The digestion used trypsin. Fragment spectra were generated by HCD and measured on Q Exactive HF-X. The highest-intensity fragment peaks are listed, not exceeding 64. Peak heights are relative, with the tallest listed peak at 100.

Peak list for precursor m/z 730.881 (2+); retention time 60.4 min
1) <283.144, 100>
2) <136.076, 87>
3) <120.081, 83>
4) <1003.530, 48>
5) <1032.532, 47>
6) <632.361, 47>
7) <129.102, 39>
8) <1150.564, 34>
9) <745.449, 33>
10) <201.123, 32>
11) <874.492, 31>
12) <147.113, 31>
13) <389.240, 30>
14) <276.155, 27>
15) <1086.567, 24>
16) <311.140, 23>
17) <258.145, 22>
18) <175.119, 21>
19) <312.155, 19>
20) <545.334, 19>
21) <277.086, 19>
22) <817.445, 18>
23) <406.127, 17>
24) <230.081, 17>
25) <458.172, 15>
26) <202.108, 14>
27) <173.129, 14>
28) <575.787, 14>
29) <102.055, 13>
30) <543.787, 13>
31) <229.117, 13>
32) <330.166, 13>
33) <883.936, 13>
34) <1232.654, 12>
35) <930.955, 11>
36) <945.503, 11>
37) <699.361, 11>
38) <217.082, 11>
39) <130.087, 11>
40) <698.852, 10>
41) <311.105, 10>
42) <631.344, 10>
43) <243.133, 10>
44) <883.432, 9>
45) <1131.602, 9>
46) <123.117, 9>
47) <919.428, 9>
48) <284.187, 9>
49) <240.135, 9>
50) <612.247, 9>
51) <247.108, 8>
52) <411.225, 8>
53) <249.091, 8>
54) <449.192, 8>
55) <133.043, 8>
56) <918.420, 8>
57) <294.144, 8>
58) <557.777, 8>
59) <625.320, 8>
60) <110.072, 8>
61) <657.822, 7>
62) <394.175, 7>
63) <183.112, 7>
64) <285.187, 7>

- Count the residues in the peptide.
  Number of residues: 13.

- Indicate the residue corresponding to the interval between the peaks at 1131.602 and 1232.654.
  A residue mass of 101.048, that of threonine (T), matches the observed gap of 101.052.

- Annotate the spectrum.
  175.119 = y1 +R; 631.344 = y5; 817.445 = y7 +SV; 945.503 = y8 +Q; 1032.532 = y9 +S; 1131.602 = y10 +V; 1232.654 = y11 +T; 229.117 = b2 +EV; 330.166 = b3 +T; 312.155 = b3-H2O; 411.225 = b4-H2O; 102.055 = a1; 201.123 = a2

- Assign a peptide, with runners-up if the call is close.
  {"EVTVSQSVLDEVR": 0.99}